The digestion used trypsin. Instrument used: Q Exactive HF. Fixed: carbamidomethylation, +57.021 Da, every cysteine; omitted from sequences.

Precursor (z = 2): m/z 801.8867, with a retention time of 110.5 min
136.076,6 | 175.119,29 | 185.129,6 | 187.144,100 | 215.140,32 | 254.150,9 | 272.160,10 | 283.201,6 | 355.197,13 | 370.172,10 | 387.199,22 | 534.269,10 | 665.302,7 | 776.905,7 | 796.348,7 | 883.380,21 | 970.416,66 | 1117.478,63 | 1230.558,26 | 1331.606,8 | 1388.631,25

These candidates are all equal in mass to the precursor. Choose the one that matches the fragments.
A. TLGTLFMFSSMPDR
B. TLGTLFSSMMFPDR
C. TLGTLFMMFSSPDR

Option B. Matched ions (b and y): 9 for A, 13 for B and 9 for C.

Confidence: very high
Assignments: 175.119 = y1, 187.144 = a2, 215.140 = b2, 254.150 = b3-H2O, 272.160 = b3, 355.197 = b4-H2O, 370.172 = y3-NH3, 387.199 = y3, 534.269 = y4, 665.302 = y5, 796.348 = y6, 883.380 = y7, 970.416 = y8, 1117.478 = y9, 1230.558 = y10, 1331.606 = y11, 1388.631 = y12